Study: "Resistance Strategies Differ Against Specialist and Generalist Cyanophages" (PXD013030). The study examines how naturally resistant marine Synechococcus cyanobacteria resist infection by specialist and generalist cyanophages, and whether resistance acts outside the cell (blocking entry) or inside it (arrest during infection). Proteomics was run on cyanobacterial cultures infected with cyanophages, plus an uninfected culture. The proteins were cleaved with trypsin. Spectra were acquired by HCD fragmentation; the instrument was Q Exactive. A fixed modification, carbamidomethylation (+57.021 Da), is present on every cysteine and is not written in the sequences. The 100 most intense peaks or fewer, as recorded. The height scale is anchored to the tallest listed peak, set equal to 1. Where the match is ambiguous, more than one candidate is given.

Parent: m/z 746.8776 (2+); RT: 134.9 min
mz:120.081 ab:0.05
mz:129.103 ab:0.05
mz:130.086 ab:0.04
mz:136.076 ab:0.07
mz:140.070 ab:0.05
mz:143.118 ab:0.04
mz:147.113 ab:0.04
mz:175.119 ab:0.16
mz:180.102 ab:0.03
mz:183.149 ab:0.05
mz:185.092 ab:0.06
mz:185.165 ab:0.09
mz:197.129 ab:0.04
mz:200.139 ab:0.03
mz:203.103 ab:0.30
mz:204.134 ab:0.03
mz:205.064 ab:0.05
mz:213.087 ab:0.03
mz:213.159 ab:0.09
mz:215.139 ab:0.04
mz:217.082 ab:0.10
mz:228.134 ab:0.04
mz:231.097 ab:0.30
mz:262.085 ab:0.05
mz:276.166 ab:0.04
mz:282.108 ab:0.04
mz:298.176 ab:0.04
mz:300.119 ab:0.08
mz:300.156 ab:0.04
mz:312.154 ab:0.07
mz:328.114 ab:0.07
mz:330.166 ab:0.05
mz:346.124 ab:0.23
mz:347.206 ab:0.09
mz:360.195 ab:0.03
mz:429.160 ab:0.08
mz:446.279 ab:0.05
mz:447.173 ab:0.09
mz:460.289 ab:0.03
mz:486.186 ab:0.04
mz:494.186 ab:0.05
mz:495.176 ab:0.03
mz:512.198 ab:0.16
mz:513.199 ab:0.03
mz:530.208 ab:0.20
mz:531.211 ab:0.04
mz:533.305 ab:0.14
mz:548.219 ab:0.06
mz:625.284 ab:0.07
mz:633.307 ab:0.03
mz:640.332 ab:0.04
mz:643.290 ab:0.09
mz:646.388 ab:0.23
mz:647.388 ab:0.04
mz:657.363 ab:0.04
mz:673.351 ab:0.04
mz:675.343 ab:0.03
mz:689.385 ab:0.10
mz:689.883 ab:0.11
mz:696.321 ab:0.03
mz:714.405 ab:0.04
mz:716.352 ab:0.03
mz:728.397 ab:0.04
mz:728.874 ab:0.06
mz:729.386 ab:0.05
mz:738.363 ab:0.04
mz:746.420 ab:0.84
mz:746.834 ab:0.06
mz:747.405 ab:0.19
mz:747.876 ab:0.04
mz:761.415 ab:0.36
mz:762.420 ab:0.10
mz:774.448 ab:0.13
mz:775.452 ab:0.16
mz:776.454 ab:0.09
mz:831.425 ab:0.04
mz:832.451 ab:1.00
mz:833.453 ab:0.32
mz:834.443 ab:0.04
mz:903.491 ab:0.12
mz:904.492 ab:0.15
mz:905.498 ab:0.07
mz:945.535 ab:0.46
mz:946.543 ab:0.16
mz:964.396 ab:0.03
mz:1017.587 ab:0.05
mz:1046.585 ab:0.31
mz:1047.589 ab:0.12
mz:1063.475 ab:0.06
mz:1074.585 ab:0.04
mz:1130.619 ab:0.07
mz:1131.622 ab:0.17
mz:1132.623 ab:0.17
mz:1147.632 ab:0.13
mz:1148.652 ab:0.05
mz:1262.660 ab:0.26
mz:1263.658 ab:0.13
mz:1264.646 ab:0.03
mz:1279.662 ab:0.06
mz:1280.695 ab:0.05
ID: TEDTTIADLSVATR
Confidence: very strong
Calculated mass: 1491.7417 Da
Matched intensity: 54%
Bonds covered: 11 of 13
Neutral mass: 1491.741 Da
Cleavage: one end was not made by the enzyme
Residues whose order the peaks leave open: T1-E2, S10-V11
Peak identities: 832.451 y8; 945.535 y9; 761.415 y7; 833.453 y8 isotope; 1046.585 y10; 203.103 a2; 231.097 b2; 1262.660 y12; 346.124 b3; 646.388 y6; 530.208 b5-H2O; 175.119 y1; 946.543 y9 isotope; 533.305 y5; 1147.632 y11; 1263.658 y12 isotope; 1047.589 y10 isotope; 217.082 int. DT; 762.420 y7 isotope; 643.290 b6-H2O; 447.173 b4; 347.206 y3; 429.160 b4-H2O; 328.114 b3-H2O; 548.219 b5; 300.156 int. IAD; 647.388 y6 isotope; 738.363 precursor-NH3²⁺; 531.211 b5-H2O isotope; 215.139 int. TI; 197.129 int. TI-H2O; 276.166 y2; 213.087 b2-H2O